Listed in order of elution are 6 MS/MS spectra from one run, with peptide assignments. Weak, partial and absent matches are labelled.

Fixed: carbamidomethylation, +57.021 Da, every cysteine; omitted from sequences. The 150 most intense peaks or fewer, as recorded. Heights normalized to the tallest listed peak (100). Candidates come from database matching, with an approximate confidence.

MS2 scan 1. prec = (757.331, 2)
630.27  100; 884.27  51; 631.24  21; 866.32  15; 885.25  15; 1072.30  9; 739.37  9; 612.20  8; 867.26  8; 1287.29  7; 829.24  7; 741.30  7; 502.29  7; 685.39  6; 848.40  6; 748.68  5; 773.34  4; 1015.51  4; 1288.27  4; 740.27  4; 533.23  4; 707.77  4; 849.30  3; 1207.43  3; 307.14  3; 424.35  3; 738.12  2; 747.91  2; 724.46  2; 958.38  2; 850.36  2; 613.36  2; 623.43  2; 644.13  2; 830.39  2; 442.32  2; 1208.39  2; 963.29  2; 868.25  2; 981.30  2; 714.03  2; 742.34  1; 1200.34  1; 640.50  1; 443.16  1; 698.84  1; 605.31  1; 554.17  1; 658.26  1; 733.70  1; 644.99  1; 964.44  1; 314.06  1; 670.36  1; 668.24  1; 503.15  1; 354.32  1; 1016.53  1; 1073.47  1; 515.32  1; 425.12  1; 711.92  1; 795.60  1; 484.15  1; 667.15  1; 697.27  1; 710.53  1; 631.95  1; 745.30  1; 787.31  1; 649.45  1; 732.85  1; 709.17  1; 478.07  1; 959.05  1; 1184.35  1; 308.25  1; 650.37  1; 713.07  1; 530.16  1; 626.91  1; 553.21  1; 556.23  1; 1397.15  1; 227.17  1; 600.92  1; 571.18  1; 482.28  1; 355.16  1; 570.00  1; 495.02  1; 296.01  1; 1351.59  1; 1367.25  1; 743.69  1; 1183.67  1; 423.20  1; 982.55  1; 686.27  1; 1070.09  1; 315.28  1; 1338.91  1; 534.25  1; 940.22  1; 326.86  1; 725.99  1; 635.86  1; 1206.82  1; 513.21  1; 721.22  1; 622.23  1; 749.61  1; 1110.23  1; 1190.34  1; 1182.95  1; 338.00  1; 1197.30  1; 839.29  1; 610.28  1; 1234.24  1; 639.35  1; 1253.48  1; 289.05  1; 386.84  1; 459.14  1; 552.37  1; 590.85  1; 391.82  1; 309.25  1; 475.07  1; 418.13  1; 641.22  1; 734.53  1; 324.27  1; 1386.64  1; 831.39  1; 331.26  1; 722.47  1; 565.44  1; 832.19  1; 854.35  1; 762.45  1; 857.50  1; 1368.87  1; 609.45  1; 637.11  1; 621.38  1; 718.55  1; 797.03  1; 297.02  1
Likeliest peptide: PESQGGEAQPPECK - 0.99
PTMs: only the fixed ones
Protein's organism: Mus musculus
Residues whose order the peaks leave open: P1-Q4, A8-Q9, P11-E12, C13-K14
Marked peaks: 307.14: y2 | 533.23: y4 | 534.25: y4 13C | 612.20: y5-18 | 630.27: y5 | 631.24: y5 13C | 685.39: b7 | 686.27: b7 13C | 738.12: b8-18 | 739.37: b8-17 | 741.30: y6-17 | 742.34: y6-17 13C | 829.24: y7 | 830.39: y7 13C | 866.32: b9-18 | 884.27: b9 | 885.25: b9 13C | 958.38: y8 | 1015.51: y9 | 1016.53: y9 13C | 1072.30: y10 | 1073.47: y10 13C | 1207.43: b12 | 1208.39: b12 13C

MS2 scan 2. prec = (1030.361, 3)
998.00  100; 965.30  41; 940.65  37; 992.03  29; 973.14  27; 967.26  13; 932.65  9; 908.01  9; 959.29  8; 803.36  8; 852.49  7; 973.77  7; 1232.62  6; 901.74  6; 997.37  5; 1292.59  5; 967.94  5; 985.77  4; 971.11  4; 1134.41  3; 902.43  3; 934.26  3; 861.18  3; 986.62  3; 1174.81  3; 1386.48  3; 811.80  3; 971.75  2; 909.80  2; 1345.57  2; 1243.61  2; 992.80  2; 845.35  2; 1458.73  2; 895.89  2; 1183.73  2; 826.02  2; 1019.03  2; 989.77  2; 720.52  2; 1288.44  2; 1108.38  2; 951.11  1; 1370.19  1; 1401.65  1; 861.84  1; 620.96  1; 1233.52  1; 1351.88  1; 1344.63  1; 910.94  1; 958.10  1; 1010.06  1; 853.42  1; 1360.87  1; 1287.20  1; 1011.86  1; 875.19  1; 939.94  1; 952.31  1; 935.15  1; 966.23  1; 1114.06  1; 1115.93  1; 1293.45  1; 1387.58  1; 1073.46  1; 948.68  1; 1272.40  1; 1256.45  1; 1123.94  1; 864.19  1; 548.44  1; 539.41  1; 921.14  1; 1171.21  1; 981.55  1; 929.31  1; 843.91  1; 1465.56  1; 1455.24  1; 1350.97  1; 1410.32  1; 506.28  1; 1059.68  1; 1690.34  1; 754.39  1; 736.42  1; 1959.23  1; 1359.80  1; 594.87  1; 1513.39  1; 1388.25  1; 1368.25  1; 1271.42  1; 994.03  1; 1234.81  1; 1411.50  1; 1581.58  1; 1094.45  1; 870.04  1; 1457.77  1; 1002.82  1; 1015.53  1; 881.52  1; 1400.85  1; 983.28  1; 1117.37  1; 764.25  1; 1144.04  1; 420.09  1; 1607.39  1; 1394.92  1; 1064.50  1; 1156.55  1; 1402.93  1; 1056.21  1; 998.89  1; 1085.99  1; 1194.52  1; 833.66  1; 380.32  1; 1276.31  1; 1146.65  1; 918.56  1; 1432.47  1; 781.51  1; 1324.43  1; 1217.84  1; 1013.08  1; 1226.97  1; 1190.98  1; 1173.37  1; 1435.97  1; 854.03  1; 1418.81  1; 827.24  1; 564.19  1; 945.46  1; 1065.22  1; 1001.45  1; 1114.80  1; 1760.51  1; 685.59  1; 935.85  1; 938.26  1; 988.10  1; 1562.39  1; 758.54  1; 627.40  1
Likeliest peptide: TAPNGGQPHS[+79.9663]EDDS[+79.9663]S[+79.9663]EEEHSHDSMIR - 0.50; or T[+79.9663]APNGGQPHSEDDS[+79.9663]S[+79.9663]EEEHSHDSMIR - 0.15; or TAPNGGQPHS[+79.9663]EDDSS[+79.9663]EEEHS[+79.9663]HDSMIR - 0.10; or TAPNGGQPHS[+79.9663]EDDS[+79.9663]SEEEHS[+79.9663]HDSMIR - 0.05
Positional isomers that this scan does not fully resolve.
Marked peaks (best match): 803.36: y13-98(2+) | 811.80: b15-98(2+) | 908.01: y23-98(3+) | 909.80: y14(2+) | 959.29: y15-17(2+) | 965.30: y8-17 | 966.23: y8-17 13C | 967.26: y15(2+) or y24-18(3+) | 973.14: y24(3+) | 998.00: prec-98(3+) | 1174.81: y18-18(2+) | 1232.62: y19(2+) | 1243.61: b22-98(2+) | 1292.59: b22(2+) | 1386.48: b13 | 1387.58: b13 13C

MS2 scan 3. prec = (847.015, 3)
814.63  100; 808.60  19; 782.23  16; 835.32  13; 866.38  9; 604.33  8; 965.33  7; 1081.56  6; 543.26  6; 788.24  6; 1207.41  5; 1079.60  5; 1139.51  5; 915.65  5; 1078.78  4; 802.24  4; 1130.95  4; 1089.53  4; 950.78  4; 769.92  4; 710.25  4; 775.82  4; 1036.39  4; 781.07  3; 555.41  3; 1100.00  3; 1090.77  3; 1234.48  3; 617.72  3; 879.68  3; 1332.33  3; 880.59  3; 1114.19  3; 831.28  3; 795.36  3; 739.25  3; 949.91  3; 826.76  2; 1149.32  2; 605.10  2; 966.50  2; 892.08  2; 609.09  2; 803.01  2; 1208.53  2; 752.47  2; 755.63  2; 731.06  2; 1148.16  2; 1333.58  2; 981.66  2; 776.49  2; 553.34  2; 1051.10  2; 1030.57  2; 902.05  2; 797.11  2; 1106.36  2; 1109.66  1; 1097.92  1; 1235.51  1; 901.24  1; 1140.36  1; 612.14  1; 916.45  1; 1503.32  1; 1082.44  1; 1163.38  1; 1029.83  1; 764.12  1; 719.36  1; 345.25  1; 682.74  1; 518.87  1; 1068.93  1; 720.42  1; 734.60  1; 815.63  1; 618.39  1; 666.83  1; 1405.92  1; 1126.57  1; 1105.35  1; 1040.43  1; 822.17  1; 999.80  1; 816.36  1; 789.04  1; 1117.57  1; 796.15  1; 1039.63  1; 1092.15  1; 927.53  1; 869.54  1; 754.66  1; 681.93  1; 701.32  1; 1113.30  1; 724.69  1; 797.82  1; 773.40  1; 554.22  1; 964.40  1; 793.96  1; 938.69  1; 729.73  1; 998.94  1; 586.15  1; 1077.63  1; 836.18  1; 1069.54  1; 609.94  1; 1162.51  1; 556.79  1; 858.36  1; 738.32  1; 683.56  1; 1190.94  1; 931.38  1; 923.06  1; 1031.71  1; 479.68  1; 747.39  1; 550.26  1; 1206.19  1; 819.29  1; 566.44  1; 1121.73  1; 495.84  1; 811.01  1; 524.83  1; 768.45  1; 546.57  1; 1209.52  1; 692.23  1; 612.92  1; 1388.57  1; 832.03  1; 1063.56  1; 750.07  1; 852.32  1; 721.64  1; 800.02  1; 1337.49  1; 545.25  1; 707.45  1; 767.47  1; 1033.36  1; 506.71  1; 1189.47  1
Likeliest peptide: KSS[+79.9663]PKEEVAS[+79.9663]EPEEAAS[+79.9663]PTTPK - 0.75; or KS[+79.9663]SPKEEVAS[+79.9663]EPEEAAS[+79.9663]PTTPK - 0.20
Positional isomers that this scan does not fully resolve.
Protein's organism: Mus musculus
Marked peaks (best match): 543.26: y5 | 555.41: y11-98(2+) | 604.33: y11(2+) | 617.72: b11-98(2+) | 710.25: y6 | 795.36: b14-98(2+) | 814.63: prec-98(3+) | 831.28: b15-98(2+) | 835.32: y8-17 or b14-18(2+) | 866.38: b7 or b16-98(2+) | 879.68: b15(2+) | 949.91: b17-98(2+) | 965.33: b8 | 1036.39: b9 | 1139.51: b20-18(2+) | 1207.41: y11 | 1208.53: y11 13C | 1234.48: b11-98 | 1235.51: b11-98 13C | 1332.33: b11

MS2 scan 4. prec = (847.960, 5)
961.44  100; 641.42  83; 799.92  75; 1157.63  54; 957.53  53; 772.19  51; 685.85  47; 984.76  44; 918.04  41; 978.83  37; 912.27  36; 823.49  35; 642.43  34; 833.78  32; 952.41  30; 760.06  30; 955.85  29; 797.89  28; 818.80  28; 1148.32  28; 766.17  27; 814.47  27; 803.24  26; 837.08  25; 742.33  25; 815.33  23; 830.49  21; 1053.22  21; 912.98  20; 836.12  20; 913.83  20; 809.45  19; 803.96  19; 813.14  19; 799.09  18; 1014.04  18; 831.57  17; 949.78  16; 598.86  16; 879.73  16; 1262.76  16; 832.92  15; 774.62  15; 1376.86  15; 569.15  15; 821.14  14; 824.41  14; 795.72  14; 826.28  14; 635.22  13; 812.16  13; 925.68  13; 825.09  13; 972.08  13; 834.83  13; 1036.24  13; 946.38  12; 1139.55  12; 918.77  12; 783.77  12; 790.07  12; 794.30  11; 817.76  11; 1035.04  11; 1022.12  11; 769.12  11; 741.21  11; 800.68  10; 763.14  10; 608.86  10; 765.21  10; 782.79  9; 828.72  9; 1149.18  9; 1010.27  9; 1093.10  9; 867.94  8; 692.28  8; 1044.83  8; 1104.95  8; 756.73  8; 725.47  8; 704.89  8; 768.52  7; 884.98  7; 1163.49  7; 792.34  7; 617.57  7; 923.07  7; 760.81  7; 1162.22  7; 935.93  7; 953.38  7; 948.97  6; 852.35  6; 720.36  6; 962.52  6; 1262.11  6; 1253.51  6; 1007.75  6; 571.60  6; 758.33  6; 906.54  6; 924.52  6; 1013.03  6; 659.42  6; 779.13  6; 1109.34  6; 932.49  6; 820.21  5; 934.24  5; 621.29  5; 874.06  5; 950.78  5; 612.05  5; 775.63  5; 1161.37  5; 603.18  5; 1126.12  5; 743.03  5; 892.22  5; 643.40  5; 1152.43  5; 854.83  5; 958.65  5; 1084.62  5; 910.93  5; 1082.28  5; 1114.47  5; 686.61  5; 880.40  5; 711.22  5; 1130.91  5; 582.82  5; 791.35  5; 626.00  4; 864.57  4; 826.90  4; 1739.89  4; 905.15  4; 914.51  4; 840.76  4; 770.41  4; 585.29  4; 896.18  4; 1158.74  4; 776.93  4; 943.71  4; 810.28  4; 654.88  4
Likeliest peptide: NTADHDES[+79.9663]PPRT[+79.9663]PTGNAPSSESDIDISSPNVSHDESIAK with an M+1 precursor - 0.75; or NT[+79.9663]ADHDES[+79.9663]PPRTPTGNAPSSESDIDISSPNVSHDESIAK with an M+1 precursor - 0.10; or NTADHDES[+79.9663]PPRTPT[+79.9663]GNAPSSESDIDISSPNVSHDESIAK with an M+1 precursor - 0.05
Positional isomers that this scan does not fully resolve.
Protein's organism: Mus musculus
Marked peaks (best match): 598.86: y11(2+) | 685.85: y13(2+) | 692.28: b12-98(2+) | 741.21: b12(2+) or b13-98(2+) | 765.21: b7-18 | 772.19: y22(3+) | 791.35: b14-98(2+) | 799.92: y15(2+) | 833.78: y24(3+) | 852.35: b8-98 | 912.27: b17-98(2+) or b25-18(3+) | 918.04: b25(3+) | 957.53: y18(2+) | 984.76: b27(3+) | 1022.12: y19(2+) | 1157.63: y22(2+) | 1262.76: b23(2+) | 1376.86: b25(2+)

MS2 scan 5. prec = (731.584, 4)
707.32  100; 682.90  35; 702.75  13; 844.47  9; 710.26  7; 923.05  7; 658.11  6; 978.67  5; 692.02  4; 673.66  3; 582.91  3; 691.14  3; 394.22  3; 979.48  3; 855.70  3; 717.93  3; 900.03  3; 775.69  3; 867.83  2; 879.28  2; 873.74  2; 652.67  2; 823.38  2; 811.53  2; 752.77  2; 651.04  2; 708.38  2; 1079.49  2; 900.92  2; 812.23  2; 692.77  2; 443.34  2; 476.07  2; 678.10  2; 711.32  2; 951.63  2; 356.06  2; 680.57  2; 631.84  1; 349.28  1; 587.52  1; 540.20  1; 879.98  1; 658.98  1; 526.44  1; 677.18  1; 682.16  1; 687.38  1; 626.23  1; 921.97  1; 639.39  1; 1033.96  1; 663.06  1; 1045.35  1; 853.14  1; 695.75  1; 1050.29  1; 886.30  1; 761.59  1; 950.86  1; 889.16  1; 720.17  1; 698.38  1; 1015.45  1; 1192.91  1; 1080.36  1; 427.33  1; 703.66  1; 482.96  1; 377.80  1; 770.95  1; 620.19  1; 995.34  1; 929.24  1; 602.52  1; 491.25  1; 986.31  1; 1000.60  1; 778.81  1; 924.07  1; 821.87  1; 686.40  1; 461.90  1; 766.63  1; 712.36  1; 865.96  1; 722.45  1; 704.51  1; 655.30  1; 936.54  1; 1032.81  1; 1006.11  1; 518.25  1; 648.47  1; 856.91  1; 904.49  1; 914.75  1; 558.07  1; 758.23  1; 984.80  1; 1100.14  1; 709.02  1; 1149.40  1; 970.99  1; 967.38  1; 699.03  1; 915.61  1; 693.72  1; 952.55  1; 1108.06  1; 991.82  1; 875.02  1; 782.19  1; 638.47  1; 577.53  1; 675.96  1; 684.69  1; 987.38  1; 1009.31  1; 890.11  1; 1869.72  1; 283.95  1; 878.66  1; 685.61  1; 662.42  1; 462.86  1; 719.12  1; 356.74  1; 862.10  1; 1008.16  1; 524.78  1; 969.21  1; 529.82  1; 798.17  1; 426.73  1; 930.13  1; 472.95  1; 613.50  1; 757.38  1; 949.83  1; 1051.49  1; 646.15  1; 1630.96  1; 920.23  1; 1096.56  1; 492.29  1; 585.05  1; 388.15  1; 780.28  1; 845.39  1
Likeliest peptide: KPPAPPS[+79.9663]PVQSQS[+79.9663]PSTNWS[+79.9663]PAVPAKK - 0.50; or KPPAPPS[+79.9663]PVQS[+79.9663]QSPSTNWS[+79.9663]PAVPAKK - 0.10; or KPPAPPS[+79.9663]PVQS[+79.9663]QS[+79.9663]PSTNWSPAVPAKK - 0.10; or KPPAPPS[+79.9663]PVQSQS[+79.9663]PST[+79.9663]NWSPAVPAKK - 0.05
Positional isomers that this scan does not fully resolve.
Marked peaks (best match): 394.22: b4 | 691.14: y19-98(3+) | 707.32: prec-98(4+) | 710.26: y7 | 711.32: y7 13C | 844.47: y22(3+) | 879.28: y15(2+) | 923.05: y16(2+)

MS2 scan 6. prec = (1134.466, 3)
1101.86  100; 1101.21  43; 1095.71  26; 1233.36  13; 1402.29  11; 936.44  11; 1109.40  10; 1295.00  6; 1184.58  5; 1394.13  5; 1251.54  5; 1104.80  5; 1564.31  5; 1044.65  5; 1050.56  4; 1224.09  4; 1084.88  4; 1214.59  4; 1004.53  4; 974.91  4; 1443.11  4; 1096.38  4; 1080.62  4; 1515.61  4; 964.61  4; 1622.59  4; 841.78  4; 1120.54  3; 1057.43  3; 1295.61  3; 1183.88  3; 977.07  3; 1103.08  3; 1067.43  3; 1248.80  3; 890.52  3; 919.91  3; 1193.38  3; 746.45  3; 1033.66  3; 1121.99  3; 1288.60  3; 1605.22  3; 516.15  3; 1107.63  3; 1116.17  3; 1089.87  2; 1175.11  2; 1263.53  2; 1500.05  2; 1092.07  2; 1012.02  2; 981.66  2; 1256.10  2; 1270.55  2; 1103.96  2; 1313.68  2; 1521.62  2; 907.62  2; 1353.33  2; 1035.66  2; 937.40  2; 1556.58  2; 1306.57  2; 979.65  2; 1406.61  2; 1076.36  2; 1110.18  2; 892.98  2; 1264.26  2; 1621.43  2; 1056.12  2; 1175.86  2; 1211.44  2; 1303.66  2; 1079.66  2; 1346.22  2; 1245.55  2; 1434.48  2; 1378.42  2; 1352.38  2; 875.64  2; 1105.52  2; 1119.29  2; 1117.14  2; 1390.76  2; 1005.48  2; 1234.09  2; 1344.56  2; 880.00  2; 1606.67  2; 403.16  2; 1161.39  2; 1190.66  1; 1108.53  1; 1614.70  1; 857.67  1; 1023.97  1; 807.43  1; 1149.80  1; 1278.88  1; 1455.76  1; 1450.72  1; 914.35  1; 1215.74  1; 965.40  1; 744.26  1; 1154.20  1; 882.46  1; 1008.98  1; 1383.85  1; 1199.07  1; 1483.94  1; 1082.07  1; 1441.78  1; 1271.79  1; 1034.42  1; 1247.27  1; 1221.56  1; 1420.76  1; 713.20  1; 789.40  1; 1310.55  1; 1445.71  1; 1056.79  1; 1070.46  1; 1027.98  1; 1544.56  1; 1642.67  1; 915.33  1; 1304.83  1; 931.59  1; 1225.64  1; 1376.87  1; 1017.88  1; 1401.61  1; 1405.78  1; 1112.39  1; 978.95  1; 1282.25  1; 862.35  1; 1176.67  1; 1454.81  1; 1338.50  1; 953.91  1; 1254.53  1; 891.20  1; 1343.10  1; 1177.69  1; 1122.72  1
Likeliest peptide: SFEEGKEEPQGCAGDHS[+79.9663]ENEVEEMVIEVR with an M+1 precursor - 0.70; or SFEEGKEEPQGCAGDHS[+79.9663]EN[+0.9840]EVEEMVIEVR - 0.15; or SFEEGKEEPQ[+0.9840]GCAGDHS[+79.9663]ENEVEEMVIEVR - 0.05
The 1 Da shift has two readings: isotope or deamidation.
Protein's organism: Mus musculus
Marked peaks (best match): 746.45: y6 | 890.52: y14(2+) | 936.44: b8 | 937.40: b8 13C | 1004.53: y8 | 1005.48: y8 13C | 1012.02: y17(2+) | 1084.88: b19(2+) | 1092.07: y18(2+) | 1101.86: prec-98(3+) | 1120.54: y19(2+) | 1233.36: y21(2+) | 1263.53: b22(2+) | 1443.11: b25(2+) | 1564.31: b27(2+)

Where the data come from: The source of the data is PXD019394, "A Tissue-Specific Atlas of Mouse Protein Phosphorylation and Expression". The sample comes from Mus musculus. Recorded for this sample: run type: fraction series; material: testis; extract: phosphopeptides, SCX-IMAC enrichment; fraction: 10. Peptides were generated by digestion with trypsin. How were the spectra acquired? On LTQ Orbitrap, using CID. Fragment tolerance: 0.5 m/z.